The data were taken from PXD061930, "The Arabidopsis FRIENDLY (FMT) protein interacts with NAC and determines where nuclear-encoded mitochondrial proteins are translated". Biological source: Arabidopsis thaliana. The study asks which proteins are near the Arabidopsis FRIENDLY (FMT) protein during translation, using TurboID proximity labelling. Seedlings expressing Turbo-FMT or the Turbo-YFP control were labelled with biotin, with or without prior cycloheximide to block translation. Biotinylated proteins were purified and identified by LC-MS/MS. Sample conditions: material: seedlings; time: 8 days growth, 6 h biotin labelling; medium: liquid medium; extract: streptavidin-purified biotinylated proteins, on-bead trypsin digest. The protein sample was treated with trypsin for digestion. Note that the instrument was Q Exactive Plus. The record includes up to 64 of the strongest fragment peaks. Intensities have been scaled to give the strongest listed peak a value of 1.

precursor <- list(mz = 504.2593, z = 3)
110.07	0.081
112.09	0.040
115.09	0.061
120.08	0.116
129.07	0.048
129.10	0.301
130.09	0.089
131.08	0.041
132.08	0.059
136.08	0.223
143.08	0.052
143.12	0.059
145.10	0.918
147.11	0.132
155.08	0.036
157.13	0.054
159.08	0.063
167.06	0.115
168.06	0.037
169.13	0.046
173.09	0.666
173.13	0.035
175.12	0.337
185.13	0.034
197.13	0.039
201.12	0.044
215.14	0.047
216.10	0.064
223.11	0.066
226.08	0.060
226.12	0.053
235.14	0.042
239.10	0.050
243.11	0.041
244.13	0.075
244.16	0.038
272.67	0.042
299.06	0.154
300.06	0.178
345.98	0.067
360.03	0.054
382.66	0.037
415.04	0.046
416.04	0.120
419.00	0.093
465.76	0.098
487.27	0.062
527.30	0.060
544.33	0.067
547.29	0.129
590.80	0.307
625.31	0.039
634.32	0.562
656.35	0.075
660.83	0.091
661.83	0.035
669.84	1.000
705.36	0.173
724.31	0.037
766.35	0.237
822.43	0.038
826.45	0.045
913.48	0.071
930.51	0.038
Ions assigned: 175.12: y1 +R, 244.16: y4++ +GVR, 544.33: y5 +G, 272.67: y5++, 930.51: y9, 465.76: y9++, 547.29: y10++ +Y, 590.80: y11++ +S, 634.32: y12++ +S, 669.84: y13++ +A, 705.36: y14++ +A, 173.09: b2 +TA, 244.13: b3 +A, 527.30: y5-NH3, 656.35: y6-NH3, 826.45: y8-NH3, 913.48: y9-NH3, 625.31: y12-H2O++, 660.83: y13-H2O++, 155.08: b2-H2O, 226.12: b3-H2O, 145.10: a2, 115.09: int. AA-CO, 131.08: int. AS-CO, 143.08: int. AA, 159.08: int. AS, 112.09: immonium R-NH3, 136.08: immonium Y
Ranked matches:
1) TAASSYSGIEGGVRR	0.99
Mods: none
Formula: C62H103N21O23
Theoretical neutral mass: 1509.7536 Da
Precursor mass error: +1.7 ppm
Measured neutral mass: 1509.756 Da
Order not shown by the fragments: S7-E10, G12-R14